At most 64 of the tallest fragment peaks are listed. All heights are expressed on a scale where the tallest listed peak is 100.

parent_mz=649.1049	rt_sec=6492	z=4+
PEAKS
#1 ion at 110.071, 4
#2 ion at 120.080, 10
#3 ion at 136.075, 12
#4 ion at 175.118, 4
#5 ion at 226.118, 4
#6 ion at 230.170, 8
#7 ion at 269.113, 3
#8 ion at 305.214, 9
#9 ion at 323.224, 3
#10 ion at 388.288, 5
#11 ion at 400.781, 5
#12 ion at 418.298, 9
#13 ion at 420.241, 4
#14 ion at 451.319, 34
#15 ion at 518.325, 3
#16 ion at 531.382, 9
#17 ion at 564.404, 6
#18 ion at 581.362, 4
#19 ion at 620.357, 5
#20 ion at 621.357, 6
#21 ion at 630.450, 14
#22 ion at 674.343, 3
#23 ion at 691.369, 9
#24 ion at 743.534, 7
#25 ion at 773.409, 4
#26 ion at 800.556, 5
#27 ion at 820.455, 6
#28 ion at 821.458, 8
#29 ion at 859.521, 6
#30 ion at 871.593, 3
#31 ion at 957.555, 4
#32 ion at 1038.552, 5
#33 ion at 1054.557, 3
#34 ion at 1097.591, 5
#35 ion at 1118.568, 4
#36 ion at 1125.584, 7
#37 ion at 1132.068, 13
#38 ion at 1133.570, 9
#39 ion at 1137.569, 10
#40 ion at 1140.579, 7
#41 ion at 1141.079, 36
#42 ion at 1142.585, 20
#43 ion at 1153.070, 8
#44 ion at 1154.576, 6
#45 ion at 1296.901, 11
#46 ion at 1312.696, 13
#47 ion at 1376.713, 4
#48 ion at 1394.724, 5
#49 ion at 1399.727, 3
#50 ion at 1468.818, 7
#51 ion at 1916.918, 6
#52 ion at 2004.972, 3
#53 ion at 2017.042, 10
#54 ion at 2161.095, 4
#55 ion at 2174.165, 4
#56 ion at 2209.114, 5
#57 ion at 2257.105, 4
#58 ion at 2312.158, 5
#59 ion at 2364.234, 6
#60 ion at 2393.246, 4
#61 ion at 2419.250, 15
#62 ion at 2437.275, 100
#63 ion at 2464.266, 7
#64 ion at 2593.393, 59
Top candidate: [+304.2071]-DRDVTFSPATIEEELIK[+304.2071] with a sodium ion in place of a proton (+21.982 Da) (unlocalised)
P(correct): 90%
Ions assigned: y1 = 451.32, y2 = 564.40, y5 = 957.56, y10 = 1468.82, y16 = 2174.17, b1 = 420.24, b3 = 691.37, b6 = 1038.55, b7 = 1125.58, b10 = 1394.72, b14 = 1916.92, b3-NH3 = 674.34, b4-NH3 = 773.41, b10-H2O = 1376.71, a7 = 1097.59, precursor = 2593.39, F immonium = 120.08, cleaved tag = 305.21

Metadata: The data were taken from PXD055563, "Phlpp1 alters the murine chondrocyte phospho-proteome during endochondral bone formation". Sample source (organism): Mus musculus. Sample details: material: chondrocytes; extract: total protein (unenriched); fraction: 07. Proteins were proteolysed with trypsin. Source instrument: Orbitrap Fusion Lumos.